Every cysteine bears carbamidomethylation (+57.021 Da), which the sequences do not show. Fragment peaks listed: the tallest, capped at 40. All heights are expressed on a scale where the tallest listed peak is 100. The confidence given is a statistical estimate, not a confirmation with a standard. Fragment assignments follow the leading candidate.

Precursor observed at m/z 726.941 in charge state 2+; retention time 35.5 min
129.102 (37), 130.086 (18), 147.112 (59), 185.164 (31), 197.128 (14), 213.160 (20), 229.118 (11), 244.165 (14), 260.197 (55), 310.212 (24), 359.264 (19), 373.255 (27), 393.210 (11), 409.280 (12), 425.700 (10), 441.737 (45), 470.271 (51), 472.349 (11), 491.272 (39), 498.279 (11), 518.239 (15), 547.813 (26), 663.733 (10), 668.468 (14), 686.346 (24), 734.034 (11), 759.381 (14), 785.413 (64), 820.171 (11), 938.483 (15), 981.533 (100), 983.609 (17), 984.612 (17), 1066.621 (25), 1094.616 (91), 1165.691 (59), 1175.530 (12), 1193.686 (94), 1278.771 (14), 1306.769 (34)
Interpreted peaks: {"y1 +K": 147.112, "y2 +I": 260.197, "y3 +V": 359.264, "y4 +L": 472.349, "y6 +PV": 668.468, "y9 +SEV": 983.609, "b4": 470.271, "b6 +SE": 686.346, "b7 +V": 785.413, "b7++": 393.210, "b8++ +P": 441.737, "b9 +V": 981.533, "b9++": 491.272, "b10 +L": 1094.616, "b10++": 547.813, "b11 +V": 1193.686, "b12 +I": 1306.769, "y1-H2O": 129.102, "y1-NH3": 130.086, "a10": 1066.621, "a11": 1165.691, "a12": 1278.771, "int(VL-CO)": 185.164, "int(VP)": 197.128, "int(VL)": 213.160, "int(EV)": 229.118, "int(PVL)": 310.212, "int(VPVL)": 409.280, "y9 isotope": 984.612}
Hits:
- VVRN[Deamidated]SEVPVLVIK	99%
Modifications: deamidation on N4 | Elemental formula: C66H117N17O19 | Intensity explained: 87% | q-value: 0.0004 | Observed mass: 1451.867 Da | Residues whose order the peaks leave open: V1-N4, S5-E6

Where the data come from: Derived from Flavobacterium johnsoniae UW101. Experimental condition: strain: UW101; extract: SDS-PAGE gel bands, trypsin digest. Cleaved with trypsin. Spectra were acquired on Orbitrap Fusion Lumos.